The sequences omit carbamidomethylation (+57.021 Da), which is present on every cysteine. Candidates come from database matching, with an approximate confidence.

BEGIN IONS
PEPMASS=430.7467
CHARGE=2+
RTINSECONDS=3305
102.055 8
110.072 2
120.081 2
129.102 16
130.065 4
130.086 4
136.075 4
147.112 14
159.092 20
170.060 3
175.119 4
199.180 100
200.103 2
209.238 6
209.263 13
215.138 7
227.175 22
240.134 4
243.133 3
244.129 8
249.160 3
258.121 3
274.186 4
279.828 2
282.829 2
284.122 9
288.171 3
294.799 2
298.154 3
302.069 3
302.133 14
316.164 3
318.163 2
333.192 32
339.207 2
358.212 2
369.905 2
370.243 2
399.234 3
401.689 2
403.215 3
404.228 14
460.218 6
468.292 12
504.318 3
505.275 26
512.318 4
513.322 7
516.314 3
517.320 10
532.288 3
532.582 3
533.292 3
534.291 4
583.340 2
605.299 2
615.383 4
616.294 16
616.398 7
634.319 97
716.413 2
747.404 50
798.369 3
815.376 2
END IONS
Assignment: IIETAWK
Confidence in the match: very high, 99%
Elemental formula: C41H65N9O11
Precursor error: -1.7 ppm
Explained intensity: 70%
Residues whose order the peaks leave open: none
Peak labels:
147.112,y1
333.192,y2
404.228,y3
505.275,y4
634.319,y5
747.404,y6
227.175,b2
129.102,y1-H2O
130.086,y1-NH3
316.164,y2-NH3
199.180,a2
215.138,internal IE-CO
243.133,internal IE
258.121,internal AW
284.122,internal ETA-H2O
302.133,internal ETA
102.055,Imm-E
159.092,Imm-W

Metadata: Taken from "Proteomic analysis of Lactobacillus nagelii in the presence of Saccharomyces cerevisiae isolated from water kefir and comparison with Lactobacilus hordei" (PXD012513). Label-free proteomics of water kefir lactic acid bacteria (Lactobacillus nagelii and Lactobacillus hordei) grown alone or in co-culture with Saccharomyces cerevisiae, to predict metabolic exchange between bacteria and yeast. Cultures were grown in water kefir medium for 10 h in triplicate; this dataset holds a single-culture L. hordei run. Experimental condition: organism: Liquorilactobacillus hordei; strain: TMW 1.1822; material: whole culture cells; treatment: none (single culture); time: 10 hour; medium: water kefir medium. Digestion enzyme: trypsin. MS instrument: Q Exactive HF | fragmentation: HCD.